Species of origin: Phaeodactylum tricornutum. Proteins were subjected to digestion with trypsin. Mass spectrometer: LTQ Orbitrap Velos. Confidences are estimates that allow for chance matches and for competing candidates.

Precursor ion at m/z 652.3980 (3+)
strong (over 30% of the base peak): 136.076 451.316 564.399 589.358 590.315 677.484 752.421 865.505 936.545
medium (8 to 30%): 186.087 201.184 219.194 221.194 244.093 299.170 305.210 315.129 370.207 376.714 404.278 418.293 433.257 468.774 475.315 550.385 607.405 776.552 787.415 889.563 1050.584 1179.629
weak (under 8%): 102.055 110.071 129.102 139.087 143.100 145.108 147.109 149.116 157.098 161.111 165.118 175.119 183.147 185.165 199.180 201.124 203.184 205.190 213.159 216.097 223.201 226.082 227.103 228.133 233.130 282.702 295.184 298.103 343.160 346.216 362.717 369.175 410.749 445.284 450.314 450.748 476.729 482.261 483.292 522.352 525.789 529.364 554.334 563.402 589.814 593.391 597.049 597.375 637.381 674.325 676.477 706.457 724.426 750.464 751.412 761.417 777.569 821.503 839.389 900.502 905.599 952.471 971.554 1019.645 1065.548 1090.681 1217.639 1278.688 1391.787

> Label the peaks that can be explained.
451.316: y(1) +K(itraq8)
564.399: y(2) +I
282.702: y(2)^2+
677.484: y(3) +L
776.552: y(4) +V
905.599: y(5) +E
1019.645: y(6) +N
1090.681: y(7) +A
404.278: b(1) +(itraq8)-V
475.315: b(2) +A
589.358: b(3) +N
752.421: b(4) +Y
865.505: b(5) +I
936.545: b(6) +A
1050.584: b(7) +N
1179.629: b(8) +E
1278.688: b(9) +V
1391.787: b(10) +L
724.426: a(4)
185.165: int VL-CO
186.087: int AN
213.159: int VL
216.097: int NE-CO
226.082: int NE-H2O
244.093: int NE
299.170: int IAN
315.129: int ANE
343.160: int NEV
102.055: E immonium
136.076: Y immonium
305.210: cleaved tag

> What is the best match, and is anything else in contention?
* (itraq8)-VANYIANEVLIK(itraq8) [0.99]

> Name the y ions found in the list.
y1, y2, y3, y4, y5, y6 and y7.

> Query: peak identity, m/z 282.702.
Ion y(2)^2+ is the peak at m/z 282.702: the last 2 residues (IK), charge 2+.

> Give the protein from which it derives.
Uncharacterized protein (PTTT1_LOCUS18525, A0A8J9TB58), residues 8 to 19.

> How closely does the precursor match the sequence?
From the calculated m/z, 652.3977, an error of +0.5 ppm follows.